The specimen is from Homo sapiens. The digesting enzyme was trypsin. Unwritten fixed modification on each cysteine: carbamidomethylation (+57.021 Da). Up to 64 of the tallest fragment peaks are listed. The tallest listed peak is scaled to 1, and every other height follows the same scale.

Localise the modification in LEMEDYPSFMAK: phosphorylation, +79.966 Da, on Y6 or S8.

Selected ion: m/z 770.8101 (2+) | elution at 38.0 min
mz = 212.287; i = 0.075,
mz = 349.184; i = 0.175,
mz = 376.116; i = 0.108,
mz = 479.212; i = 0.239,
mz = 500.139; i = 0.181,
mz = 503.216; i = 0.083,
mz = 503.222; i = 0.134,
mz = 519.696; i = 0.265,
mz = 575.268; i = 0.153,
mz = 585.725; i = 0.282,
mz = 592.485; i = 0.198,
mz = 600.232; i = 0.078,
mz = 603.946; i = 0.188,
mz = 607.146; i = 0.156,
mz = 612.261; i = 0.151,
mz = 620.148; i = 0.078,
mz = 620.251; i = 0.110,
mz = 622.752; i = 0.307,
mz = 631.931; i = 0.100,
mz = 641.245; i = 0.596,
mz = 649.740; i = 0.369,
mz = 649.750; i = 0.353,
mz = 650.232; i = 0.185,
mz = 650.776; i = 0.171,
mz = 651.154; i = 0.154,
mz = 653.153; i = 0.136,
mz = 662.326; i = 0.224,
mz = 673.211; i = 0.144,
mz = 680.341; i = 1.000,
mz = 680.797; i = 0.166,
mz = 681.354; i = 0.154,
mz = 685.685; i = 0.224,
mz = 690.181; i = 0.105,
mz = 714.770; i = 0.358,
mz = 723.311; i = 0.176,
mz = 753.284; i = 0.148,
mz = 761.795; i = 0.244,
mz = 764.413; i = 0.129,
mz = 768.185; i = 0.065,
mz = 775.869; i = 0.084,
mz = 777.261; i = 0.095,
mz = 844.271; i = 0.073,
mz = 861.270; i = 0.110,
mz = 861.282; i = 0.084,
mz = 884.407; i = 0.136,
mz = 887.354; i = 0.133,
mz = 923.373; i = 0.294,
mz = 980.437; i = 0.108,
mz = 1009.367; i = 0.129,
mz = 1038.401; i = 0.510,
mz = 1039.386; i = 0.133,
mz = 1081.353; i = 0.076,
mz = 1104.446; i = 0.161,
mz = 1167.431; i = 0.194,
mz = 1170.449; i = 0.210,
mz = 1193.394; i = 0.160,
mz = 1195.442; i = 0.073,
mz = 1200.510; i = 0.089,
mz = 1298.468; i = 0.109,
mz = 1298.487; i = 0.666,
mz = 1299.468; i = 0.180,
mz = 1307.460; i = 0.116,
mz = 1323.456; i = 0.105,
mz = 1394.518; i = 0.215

Supporting ion data: y(6) at 680.341 and b(6) at 861.270. Fit: Y6, not S8. Site = Y6; peptide = LEMEDY(ph)PSFMAK.

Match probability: 0.99
Ions assigned:
349.184	y(3)
376.116	int(MED)
503.216	b(4)
519.696	y(8)^2
600.232	b(5)-H2O
641.245	y(10)-NH3^2
649.750	y(10)^2
662.326	y(6)-H2O
680.341	y(6)
761.795	p-H2O^2
861.270	b(6)
923.373	y(7)
1038.401	y(8)
1167.431	y(9)
1298.487	y(10)
1323.456	b(10)
1394.518	b(11)